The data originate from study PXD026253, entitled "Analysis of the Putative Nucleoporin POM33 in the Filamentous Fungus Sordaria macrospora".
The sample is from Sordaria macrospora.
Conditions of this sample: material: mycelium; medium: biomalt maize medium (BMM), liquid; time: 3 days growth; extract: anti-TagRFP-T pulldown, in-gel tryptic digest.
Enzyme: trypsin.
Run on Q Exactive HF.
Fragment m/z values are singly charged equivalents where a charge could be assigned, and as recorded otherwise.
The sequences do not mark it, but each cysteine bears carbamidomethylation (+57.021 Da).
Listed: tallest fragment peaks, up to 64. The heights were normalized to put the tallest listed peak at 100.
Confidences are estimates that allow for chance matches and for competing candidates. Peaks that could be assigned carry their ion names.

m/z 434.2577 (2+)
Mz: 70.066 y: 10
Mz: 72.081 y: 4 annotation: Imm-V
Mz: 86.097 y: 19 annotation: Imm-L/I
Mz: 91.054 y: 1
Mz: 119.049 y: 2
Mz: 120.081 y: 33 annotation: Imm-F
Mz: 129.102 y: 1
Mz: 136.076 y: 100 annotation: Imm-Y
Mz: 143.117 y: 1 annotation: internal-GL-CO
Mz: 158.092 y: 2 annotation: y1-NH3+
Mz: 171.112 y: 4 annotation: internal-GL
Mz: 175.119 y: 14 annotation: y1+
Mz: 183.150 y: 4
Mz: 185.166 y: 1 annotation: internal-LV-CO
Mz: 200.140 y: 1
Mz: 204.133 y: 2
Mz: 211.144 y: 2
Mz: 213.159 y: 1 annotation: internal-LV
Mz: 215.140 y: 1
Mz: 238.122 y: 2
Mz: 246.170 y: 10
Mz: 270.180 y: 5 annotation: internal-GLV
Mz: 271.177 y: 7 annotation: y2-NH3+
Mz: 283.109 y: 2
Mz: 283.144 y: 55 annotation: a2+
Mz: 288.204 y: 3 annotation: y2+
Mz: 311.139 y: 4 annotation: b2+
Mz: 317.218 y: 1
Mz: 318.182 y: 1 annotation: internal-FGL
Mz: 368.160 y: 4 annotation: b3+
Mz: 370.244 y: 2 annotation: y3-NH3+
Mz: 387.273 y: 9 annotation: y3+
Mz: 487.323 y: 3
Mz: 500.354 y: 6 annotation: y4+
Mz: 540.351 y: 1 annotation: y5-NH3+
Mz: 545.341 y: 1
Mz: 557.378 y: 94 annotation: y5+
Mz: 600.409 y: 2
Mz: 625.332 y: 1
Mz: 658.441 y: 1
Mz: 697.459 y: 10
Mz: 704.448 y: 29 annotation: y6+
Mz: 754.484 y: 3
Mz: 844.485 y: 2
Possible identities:
1. YFGLVLR, 99%
Mods: none
Formula: C43H66N10O9
Mass error: -0.7 ppm
Cleavages seen: 6 of 6
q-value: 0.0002
From protein: Glycogen debranching enzyme (SMACR_01428, A0A8S8ZXT7)
Position in protein: 1036-1042
Protein's organism: Sordaria macrospora